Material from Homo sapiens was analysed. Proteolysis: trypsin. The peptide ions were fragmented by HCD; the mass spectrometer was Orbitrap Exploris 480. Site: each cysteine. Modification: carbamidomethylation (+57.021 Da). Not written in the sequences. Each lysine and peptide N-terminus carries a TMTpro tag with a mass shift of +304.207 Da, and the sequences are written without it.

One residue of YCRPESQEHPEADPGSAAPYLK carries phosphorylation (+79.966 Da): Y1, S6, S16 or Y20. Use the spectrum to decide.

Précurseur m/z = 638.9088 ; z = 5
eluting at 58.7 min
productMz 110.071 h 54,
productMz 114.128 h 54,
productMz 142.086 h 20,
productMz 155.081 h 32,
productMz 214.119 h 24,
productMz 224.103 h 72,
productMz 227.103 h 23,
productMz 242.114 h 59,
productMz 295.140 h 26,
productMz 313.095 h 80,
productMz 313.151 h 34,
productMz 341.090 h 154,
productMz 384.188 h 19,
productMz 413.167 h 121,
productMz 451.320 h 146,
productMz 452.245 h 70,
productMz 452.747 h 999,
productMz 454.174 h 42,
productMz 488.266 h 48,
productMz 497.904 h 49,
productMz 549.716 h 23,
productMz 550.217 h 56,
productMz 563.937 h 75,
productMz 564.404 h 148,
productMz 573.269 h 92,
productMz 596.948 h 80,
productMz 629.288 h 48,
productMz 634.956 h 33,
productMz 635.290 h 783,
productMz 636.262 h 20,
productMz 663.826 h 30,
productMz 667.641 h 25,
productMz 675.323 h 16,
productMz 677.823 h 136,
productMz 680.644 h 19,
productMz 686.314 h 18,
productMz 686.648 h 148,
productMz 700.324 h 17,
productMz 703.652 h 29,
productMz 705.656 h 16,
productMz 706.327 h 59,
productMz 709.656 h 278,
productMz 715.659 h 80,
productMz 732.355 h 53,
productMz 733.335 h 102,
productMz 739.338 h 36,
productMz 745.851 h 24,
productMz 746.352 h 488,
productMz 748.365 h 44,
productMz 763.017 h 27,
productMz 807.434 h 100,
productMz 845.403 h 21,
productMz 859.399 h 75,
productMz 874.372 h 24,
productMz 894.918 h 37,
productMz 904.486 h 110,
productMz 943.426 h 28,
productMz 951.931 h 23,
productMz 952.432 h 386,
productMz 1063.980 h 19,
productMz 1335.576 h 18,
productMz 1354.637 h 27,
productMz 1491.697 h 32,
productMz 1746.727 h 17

With the modification on Y20 there is a fit to y4(2+) at 452.747, y3 at 807.434 and y4 at 904.486; with it on S16 there is not. The assignment to Y20 agrees with y4(2+) at 452.747, b13(3+) at 635.290 and b9(2+) at 746.352, while the assignment to S6 does not. Ion(s) y4(2+) at 452.747, b13(3+) at 635.290 and b9(2+) at 746.352: match for Y20, no match for Y1. Modification site Y20, peptide YCRPESQEHPEADPGSAAPY(+79.97)LK.

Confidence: firm
Ion assignments:
| m/z | ion |
|---|---|
| 451.32 | y1 |
| 564.40 | y2 |
| 807.43 | y3 |
| 904.49 | y4 |
| 452.75 | y4(2+) |
| 488.27 | y5(2+) |
| 1354.64 | b8 |
| 677.82 | b8(2+) |
| 1491.70 | b9 |
| 746.35 | b9(2+) |
| 497.90 | b9(3+) |
| 859.40 | b11(2+) |
| 573.27 | b11(3+) |
| 894.92 | b12(2+) |
| 596.95 | b12(3+) |
| 952.43 | b13(2+) |
| 635.29 | b13(3+) |
| 667.64 | b14(3+) |
| 686.65 | b15(3+) |
| 715.66 | b16(3+) |
| 739.34 | b17(3+) |
| 763.02 | b18(3+) |
| 943.43 | b13-H2O(2+) |
| 1063.98 | b16-H2O(2+) |
| 155.08 | int PG |
| 224.10 | int PGS-H2O |
| 227.10 | int PE |
| 242.11 | int PGS |
| 313.10 | int PY(+79.97)-CO |
| 313.15 | int PGSA |
| 341.09 | int PY(+79.97) |
| 384.19 | int PGSAA |
| 413.17 | int PEAD |
| 454.17 | int PY(+79.97)L |
| 110.07 | imm. H |